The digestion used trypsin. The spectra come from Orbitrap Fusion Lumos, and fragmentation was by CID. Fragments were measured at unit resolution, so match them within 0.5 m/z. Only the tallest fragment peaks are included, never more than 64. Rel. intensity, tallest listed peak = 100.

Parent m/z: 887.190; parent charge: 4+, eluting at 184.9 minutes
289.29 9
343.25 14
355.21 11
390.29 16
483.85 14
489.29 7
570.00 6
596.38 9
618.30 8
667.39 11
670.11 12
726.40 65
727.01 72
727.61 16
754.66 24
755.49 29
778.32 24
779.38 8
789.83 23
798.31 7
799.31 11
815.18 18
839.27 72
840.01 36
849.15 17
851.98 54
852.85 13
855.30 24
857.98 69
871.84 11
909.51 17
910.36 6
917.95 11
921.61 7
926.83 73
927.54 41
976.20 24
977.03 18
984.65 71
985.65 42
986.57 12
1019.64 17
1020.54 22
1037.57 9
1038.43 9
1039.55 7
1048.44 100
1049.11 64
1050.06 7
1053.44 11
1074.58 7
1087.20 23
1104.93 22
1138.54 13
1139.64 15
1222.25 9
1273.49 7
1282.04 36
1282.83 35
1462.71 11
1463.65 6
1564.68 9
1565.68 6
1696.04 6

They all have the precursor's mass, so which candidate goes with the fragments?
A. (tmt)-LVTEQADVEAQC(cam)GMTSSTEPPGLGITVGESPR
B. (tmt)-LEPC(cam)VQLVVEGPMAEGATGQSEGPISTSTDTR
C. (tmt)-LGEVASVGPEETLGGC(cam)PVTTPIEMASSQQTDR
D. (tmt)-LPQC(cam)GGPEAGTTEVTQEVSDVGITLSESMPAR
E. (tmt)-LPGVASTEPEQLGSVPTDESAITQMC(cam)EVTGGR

E: (tmt)-LPGVASTEPEQLGSVPTDESAITQMC(cam)EVTGGR. b and y ions that find a matching peak: 6 for A, 4 for B, 5 for C, 6 for D and 21 for E.

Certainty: 0.99
Labelled peaks:
m/z 289.29: y3
m/z 343.25: b1
m/z 390.29: y4
m/z 489.29: y5
m/z 570.00: y10(2+)
m/z 596.38: b4
m/z 618.30: y6
m/z 667.39: b5
m/z 670.11: b11(2+)
m/z 726.40: b12(2+) or a6
m/z 754.66: b6
m/z 778.32: y7
m/z 779.38: y7 iso1
m/z 855.30: b7
m/z 909.51: y8
m/z 910.36: y8 iso1
m/z 926.83: y17(2+)
m/z 976.20: y18(2+)
m/z 984.65: b8
m/z 985.65: b8 iso1
m/z 1019.64: y19(2+)
m/z 1020.54: y9-17
m/z 1037.57: y9
m/z 1048.44: y20(2+)
m/z 1104.93: y21(2+)
m/z 1138.54: y10
m/z 1282.04: y24(2+)